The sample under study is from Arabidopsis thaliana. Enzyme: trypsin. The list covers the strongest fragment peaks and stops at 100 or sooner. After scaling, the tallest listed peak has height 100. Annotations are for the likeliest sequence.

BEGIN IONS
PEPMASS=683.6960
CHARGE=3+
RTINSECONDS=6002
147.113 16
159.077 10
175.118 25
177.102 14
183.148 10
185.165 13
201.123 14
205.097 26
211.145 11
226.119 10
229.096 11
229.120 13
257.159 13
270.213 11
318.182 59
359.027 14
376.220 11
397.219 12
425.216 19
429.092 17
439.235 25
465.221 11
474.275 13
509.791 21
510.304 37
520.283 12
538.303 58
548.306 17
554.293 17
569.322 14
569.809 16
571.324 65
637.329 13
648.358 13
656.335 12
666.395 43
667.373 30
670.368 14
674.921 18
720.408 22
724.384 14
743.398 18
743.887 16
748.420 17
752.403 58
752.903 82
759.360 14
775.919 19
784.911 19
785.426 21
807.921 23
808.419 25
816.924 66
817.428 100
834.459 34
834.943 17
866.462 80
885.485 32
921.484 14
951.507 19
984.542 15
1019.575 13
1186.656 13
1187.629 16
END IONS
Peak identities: 147.113 y1 +K; 376.220 y3 +TQ; 548.306 y5 +TA; 748.420 y7 +SI; 885.485 y8 +H; 984.542 y9 +V; 1186.656 y11 +TT; 752.403 y14^2 +GLM[Oxidation]; 816.924 y15^2 +E; 866.462 y16^2 +V; 951.507 y18^2 +GI; 205.097 b2 +FG; 318.182 b3 +I; 257.159 y2-H2O; 743.398 y14-H2O^2; 743.887 y14-NH3^2; 807.921 y15-H2O^2; 808.419 y15-NH3^2; 834.459 y16-CH4SO^2; 177.102 a2; 425.216 int TVHS; 439.235 int TTVH; 752.903 y14^2 M+1; 817.428 y15^2 M+1
Assignment: FGIVEGLM[Oxidation]TTVHSITATQK
Confidence in the match: 0.99
Modified residues: oxidation on M8
Formula: C90H149N23O29S
Monoisotopic mass: 2048.0612 Da
Error: +2.4 ppm
Matched intensity: 52%
Bonds covered: 12 of 18